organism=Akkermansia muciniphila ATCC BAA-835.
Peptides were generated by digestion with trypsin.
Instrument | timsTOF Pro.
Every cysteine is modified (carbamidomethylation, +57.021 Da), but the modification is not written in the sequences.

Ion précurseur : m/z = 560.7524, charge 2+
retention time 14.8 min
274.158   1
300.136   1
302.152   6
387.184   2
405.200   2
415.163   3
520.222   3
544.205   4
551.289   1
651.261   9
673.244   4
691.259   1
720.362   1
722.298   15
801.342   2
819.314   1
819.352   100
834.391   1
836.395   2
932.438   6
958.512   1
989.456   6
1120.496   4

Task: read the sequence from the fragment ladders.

Taking the precursor at m/z 560.7524 with its charge of 2+, we get a neutral mass of 1119.490 Da.

Here is the y series, read from the C-terminus and starting from water plus a proton (19.018):
y? 405.200: +386.182 = a gap, not read here
y? 520.222: +115.022 = D
y? 651.261: +131.039 = M
y? 722.298: +71.037 = A
y? 819.352: +97.054 = P
y? 932.438: +113.086 = L/I
y? 989.456: +57.018 = G
End of the y ladder to MH+: 131.04 = M

Putting the steps together: MGLPAMD[gap 386.182]. This is not a full sequence. I and L are not distinguished.

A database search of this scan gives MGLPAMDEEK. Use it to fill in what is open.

386.182: EEK, 386.180 by calculation
Its calculated mass is 1119.494 Da, and the precursor gives 1119.490.

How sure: 99%
Fragment assignments: a3 = 274.16 | internal-PAM = 300.14 | b3 = 302.15 | y3-H2O = 387.18 | y3 = 405.20 | internal-PAMD = 415.16 | y4 = 520.22 | internal-PAMDE = 544.21 | y5 = 651.26 | internal-PAMDEE = 673.24 | y6 = 722.30 | y7-H2O = 801.34 | y7 = 819.35 | y8 = 932.44 | y9 = 989.46 | parent = 1120.50